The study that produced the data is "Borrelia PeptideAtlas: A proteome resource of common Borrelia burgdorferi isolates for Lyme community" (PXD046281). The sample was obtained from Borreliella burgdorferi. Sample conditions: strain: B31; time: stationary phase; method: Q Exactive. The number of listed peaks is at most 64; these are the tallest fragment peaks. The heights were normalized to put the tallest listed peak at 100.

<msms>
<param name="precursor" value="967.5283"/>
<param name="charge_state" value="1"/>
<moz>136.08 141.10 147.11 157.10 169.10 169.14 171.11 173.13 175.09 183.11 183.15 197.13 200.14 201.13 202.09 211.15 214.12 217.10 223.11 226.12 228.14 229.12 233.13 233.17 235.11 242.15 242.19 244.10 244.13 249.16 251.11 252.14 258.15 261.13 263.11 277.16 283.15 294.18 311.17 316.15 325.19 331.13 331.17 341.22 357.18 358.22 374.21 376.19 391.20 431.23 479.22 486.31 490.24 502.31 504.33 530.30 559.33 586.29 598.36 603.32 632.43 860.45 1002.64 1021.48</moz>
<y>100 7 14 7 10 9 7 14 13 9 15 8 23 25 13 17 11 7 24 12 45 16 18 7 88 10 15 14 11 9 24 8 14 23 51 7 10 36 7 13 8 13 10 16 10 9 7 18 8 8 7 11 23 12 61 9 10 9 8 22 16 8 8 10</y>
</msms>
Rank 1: IN[Deamidated]NFIAFK (55%); else INN[Deamidated]FIAFK (35%)
Precursor neutral mass: 966.521 Da
Labelled peaks, taking the likeliest candidate:
- 147.11: y1
- 294.18: y2
- 229.12: b2
- 490.24: b4
- 603.32: b5
- 586.29: b5-NH3
- 201.13: a2